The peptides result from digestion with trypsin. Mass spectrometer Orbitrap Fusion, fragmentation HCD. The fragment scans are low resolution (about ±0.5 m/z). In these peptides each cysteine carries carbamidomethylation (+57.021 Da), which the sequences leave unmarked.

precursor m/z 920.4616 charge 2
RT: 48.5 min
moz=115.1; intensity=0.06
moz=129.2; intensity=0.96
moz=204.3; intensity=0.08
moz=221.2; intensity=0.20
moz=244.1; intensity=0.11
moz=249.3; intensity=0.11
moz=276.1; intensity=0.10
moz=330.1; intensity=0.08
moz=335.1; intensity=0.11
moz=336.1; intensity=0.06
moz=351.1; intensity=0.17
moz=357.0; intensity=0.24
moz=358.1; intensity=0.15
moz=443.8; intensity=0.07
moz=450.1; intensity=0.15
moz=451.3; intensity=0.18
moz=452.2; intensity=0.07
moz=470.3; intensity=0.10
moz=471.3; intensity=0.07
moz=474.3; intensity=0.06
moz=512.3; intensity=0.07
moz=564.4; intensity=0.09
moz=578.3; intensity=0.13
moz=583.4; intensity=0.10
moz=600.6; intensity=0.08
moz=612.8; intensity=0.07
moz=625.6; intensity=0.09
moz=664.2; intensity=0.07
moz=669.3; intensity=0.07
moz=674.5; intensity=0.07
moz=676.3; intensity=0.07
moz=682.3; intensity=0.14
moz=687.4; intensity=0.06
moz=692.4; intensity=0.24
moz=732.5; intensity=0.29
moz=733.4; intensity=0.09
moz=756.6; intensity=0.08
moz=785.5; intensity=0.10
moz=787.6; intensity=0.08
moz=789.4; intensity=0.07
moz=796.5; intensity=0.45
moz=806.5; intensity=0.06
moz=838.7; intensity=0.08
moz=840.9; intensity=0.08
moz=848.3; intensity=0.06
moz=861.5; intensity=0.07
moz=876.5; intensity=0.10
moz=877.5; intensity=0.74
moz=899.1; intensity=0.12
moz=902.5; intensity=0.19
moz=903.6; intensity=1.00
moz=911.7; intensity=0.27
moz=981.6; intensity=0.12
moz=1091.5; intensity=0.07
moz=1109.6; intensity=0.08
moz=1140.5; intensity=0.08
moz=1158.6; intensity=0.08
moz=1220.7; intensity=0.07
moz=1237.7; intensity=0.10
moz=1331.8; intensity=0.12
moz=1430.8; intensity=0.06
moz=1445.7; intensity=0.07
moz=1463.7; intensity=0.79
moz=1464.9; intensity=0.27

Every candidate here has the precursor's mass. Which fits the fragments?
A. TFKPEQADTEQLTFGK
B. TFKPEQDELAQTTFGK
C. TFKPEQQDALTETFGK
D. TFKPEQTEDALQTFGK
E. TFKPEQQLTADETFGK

C
Matched b and y ions stand at 10 for A, 10 for B, 13 for C, 10 for D and 11 for E.

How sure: 0.99
Peak labels: y2 (204.3); y3 (351.1); y6 (682.3); y9 (981.6); y10 (1109.6); y11 (1237.7); y13 (1463.7); y13²⁺ (732.5); y14²⁺ (796.5); b2 (249.3); b4 (474.3); b10 (1158.6); y1-H2O (129.2); y5-NH3 (564.4); y6-H2O (664.2); y10-H2O (1091.5); y11-NH3 (1220.7); y13-H2O (1445.7); y14-H2O²⁺ (787.6); b10-H2O (1140.5); a2 (221.2); precursor-H2O²⁺ (911.7); y13 iso1 (1464.9)